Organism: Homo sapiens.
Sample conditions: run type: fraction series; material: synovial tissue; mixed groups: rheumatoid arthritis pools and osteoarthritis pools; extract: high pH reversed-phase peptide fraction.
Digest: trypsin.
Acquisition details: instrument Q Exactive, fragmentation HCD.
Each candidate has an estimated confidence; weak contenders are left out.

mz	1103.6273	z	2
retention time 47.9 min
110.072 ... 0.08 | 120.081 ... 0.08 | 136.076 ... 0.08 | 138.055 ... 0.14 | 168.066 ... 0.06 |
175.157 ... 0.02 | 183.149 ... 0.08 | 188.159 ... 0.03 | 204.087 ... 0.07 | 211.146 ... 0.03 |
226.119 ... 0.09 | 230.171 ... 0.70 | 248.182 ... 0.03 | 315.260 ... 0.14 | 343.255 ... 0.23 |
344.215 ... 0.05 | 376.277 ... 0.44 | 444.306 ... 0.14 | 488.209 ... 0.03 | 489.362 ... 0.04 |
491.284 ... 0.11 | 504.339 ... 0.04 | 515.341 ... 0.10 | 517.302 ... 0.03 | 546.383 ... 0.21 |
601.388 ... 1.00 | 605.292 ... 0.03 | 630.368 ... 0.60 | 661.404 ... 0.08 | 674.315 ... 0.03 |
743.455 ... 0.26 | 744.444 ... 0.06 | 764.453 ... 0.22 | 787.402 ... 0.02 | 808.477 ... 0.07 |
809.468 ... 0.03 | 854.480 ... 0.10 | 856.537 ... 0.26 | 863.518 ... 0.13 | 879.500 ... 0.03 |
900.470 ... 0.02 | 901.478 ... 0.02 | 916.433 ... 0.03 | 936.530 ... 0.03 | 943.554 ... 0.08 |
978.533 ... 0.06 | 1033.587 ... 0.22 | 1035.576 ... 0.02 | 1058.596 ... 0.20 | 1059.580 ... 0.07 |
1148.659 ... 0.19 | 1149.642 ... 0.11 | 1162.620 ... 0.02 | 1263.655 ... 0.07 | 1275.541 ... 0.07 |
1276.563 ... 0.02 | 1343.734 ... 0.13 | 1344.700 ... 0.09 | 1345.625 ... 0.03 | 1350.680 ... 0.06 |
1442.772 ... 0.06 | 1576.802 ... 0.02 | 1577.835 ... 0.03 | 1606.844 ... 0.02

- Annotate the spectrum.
  y1	376.277
y2	504.339
y3	601.388
y4	764.453
y5	863.518
y6	978.533
y8	1148.659
b1	343.255
b2	444.306
b3	515.341
b4	630.368
b5	743.455
b6	856.537
b7	943.554
b8	1058.596
b11	1343.734
a1	315.260
PQ internal	226.119
imm(Y)	136.076
whole tag	230.171

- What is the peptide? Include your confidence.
  [TMT6plex]-ITADLLSN[Deamidated]GIDVYPQK[TMT6plex] (confidence 0.99)

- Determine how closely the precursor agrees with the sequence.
  That is an error of +4.6 ppm, since the calculated m/z is 1103.6222.

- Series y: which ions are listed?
  y1, y2, y3, y4, y5, y6 and y8.